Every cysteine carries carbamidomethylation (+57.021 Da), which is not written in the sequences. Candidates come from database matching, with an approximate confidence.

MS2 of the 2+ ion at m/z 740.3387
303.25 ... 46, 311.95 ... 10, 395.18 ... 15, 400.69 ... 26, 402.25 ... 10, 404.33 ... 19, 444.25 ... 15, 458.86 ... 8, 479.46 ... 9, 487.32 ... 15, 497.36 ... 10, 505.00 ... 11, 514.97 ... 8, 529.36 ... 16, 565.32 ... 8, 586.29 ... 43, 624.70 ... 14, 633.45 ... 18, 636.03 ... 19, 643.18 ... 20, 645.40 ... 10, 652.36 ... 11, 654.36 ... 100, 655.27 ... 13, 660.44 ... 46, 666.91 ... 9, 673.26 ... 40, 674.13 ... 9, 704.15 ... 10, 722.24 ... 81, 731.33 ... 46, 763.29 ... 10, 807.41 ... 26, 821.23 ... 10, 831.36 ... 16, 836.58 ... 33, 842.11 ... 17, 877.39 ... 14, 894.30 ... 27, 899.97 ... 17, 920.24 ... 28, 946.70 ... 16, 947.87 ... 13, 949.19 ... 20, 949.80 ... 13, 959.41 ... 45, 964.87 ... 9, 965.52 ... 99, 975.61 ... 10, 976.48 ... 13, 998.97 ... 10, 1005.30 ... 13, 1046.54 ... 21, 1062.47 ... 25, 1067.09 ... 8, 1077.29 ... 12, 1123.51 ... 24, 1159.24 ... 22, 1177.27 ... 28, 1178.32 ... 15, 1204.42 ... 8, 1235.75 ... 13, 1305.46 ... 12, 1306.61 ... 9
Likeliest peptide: GDPSSAASFELDQR
Reliability: 99%
Modified residues: none
Elemental formula: C61H94N18O25
Calculated mass: 1478.6638 Da
Error: -0.6 ppm
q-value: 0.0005
Residues the ladder does not order: G1-D2, P3-S4
Peak identities: 654.36 is y12(2+), 965.52 is y8, 660.44 is y5, 303.25 is y2, 731.33 is precursor-18(2+), 586.29 is b7, 673.26 is b8, 894.30 is y7, 807.41 is y6, 1062.47 is b11, 1123.51 is y10, 949.19 is b10, 487.32 is a6, 444.25 is b5, 877.39 is y7-17, 1305.46 is b13, 674.13 is b8 iso1, 1306.61 is b13 iso1

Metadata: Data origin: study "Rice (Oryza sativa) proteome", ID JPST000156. This one is from Oryza sativa. Protein cleavage by trypsin. The mass spectrometer was LTQ Orbitrap. Fragment masses are of low resolution, good to about 0.5 m/z.